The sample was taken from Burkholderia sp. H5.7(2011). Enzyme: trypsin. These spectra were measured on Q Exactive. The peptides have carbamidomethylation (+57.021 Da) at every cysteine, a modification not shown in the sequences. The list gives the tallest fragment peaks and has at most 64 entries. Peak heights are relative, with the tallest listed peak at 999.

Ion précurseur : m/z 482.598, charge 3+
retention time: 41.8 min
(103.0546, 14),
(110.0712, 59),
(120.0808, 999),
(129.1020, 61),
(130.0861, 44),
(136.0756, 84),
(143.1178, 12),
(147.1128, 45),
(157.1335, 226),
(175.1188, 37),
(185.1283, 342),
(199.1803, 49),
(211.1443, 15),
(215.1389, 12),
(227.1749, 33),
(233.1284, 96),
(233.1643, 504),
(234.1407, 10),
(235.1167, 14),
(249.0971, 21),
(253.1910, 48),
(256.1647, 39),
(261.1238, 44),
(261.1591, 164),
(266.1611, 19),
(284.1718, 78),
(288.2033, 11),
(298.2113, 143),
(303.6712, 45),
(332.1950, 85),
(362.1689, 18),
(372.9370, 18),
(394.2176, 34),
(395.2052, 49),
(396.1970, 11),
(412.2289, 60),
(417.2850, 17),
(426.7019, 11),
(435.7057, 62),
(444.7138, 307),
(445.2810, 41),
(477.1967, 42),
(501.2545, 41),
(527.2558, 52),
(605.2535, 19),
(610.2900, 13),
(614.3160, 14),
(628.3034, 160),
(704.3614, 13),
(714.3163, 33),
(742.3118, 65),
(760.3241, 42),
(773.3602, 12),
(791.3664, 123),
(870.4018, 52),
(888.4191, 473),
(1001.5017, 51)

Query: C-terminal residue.
It is lysine (K).

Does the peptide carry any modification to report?
No.

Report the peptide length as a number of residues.
Peptide length = 12 residues.

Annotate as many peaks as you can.
147.11 y(1) +K | 284.17 y(2) +H | 412.23 y(3) +Q | 527.26 y(4) +D | 628.30 y(5) +T | 791.37 y(6) +Y | 888.42 y(7) +P | 444.71 y(7)^2+ | 1001.50 y(8) +L | 501.25 y(8)^2+ | 261.16 b(2) +FL | 332.20 b(3) +A | 445.28 b(4) +L | 129.10 y(1)-18 | 130.09 y(1)-17 | 266.16 y(2)-18 | 394.22 y(3)-18 | 395.21 y(3)-17 | 610.29 y(5)-18 | 773.36 y(6)-18 | 870.40 y(7)-18 | 435.71 y(7)-18^2+ | 233.16 a(2) | 417.29 a(4) | 157.13 internal LA-28 | 185.13 internal LA | 199.18 internal LL-28 | 211.14 internal LP | 227.17 internal LL | 233.13 internal PY-28 | 261.12 internal PY | 298.21 internal LAL | 362.17 internal PYT | 477.20 internal PYTD | 605.25 internal PYTDQ | 742.31 internal PYTDQH | 110.07 imm. H | 120.08 imm. F | 136.08 imm. Y

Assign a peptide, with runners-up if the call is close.
1) FLALLPYTDQHK - 99%

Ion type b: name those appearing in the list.
b2, b3 and b4.

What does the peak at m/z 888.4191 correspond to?
That peak, m/z 888.4191, is y(7): the last 7 residues (PYTDQHK), charge 1+.

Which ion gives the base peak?
mz=120.0808; ion=imm. F; description=the immonium ion of phenylalanine

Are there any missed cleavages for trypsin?
Zero.